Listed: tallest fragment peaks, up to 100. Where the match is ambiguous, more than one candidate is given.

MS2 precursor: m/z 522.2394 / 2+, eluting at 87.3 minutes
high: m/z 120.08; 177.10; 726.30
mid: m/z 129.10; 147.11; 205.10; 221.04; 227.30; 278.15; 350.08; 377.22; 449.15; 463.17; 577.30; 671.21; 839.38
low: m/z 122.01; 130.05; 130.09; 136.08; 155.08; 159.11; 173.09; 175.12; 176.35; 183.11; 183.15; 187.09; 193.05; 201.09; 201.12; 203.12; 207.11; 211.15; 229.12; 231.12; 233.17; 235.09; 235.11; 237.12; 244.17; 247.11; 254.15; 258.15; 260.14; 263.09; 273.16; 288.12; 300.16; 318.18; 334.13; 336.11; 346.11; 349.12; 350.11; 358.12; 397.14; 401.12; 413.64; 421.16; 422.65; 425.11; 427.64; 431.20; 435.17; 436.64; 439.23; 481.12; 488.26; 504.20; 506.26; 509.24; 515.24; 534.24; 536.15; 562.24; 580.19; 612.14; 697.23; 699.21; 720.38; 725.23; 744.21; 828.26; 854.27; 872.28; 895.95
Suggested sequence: GFIC[Methylthio]AEVMK
Estimated probability: 0.99
Other candidates: -
Calculated mass: 1042.4650 Da | Error: -0.7 ppm | Intensity explained: 78% | Species: Arabidopsis thaliana | Observed mass: 1042.464 Da
Fragment assignments: {"120.08": "imm(F)", "129.10": "y1-H2O", "130.09": "y1-NH3", "147.11": "y1", "173.09": "AE-CO internal", "177.10": "a2", "193.05": "C[Methylthio]A-CO internal", "201.09": "AE internal", "201.12": "EV-CO internal", "203.12": "VM-CO internal", "205.10": "b2", "221.04": "C[Methylthio]A internal", "229.12": "EV internal", "231.12": "VM internal", "235.09": "IC[Methylthio]-CO internal", "260.14": "y2-H2O", "263.09": "IC[Methylthio] internal", "278.15": "y2", "300.16": "AEV internal", "318.18": "b3", "334.13": "IC[Methylthio]A internal", "350.08": "C[Methylthio]AE internal", "377.22": "y3", "431.20": "AEVM internal", "449.15": "C[Methylthio]AEV internal", "463.17": "IC[Methylthio]AE internal", "488.26": "y4-H2O", "506.26": "y4", "577.30": "y5", "726.30": "y6", "839.38": "y7"}

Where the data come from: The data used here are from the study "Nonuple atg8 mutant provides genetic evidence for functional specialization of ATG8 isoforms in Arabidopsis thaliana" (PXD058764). The sample is from Arabidopsis thaliana. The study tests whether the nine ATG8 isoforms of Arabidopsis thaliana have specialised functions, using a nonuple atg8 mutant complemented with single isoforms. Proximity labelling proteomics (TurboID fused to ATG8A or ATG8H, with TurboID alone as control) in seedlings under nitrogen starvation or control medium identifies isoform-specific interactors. Sample conditions: strain: Col-0; material: seedlings, 7-day-old; extract: streptavidin pull-down of biotinylated proteins, on-bead trypsin digest. Protease for the digest: trypsin. The instrument in this experiment was Orbitrap Exploris 480; ions were fragmented by HCD.